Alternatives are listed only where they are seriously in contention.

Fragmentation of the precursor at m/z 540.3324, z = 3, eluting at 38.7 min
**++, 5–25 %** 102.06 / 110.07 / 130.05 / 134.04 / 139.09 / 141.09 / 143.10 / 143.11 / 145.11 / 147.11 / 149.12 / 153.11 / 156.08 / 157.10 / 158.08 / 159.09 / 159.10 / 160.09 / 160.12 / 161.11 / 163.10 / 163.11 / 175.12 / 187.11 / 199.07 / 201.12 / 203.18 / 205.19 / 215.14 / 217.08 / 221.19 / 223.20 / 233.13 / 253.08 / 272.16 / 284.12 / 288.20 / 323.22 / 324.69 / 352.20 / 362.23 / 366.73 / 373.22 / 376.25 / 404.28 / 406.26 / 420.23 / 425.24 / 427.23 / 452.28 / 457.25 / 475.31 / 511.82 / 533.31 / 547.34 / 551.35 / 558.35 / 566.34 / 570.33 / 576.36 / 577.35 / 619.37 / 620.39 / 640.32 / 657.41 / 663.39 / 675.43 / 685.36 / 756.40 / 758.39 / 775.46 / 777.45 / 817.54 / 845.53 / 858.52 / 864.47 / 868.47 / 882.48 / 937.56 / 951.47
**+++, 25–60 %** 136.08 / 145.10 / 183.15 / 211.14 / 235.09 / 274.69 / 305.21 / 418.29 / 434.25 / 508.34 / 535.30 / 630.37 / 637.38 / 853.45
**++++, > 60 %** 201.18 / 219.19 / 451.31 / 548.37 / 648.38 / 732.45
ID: [iTRAQ8plex]-Q[Deamidated]LTPLLNFVIR, 50%
Precursor neutral mass: 1617.975 Da
Peaks accounted for: y1 = 175.12; y2 = 288.20; y5^2 = 324.69; b1 = 434.25; b2 = 547.34; b3 = 648.38; b5 = 858.52; b3-H2O = 630.37; a1 = 406.26; a3 = 620.39

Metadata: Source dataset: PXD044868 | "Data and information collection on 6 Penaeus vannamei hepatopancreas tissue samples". Sample source (organism): Penaeus vannamei. Sample conditions: material: hepatopancreas; treatment: white spot syndrome virus infection; time: 12 h post infection. Digestion was done with trypsin. Note that the instrument was Q Exactive HF.